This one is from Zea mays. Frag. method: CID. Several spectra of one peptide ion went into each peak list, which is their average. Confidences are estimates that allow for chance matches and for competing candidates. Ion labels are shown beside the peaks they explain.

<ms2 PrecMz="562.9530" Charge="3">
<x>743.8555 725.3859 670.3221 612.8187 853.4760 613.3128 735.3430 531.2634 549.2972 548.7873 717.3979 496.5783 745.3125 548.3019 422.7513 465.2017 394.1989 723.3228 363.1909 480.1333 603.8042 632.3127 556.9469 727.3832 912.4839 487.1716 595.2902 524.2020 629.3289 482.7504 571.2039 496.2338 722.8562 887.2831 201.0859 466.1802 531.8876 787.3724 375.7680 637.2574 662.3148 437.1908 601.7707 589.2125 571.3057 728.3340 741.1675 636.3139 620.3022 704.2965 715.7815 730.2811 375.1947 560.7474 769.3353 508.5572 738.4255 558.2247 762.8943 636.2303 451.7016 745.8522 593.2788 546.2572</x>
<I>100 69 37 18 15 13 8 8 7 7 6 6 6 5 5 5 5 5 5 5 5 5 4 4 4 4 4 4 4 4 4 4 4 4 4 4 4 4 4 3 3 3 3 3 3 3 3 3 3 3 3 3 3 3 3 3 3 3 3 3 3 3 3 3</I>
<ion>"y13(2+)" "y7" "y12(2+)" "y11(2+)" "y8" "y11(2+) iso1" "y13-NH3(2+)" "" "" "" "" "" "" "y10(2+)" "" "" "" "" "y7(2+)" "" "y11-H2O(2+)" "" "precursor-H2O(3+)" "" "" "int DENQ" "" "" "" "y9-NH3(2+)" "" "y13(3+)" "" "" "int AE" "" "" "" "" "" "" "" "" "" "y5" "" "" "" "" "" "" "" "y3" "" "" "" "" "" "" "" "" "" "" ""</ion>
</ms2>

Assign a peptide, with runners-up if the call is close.
SLFDENQKPGPVAER, almost certain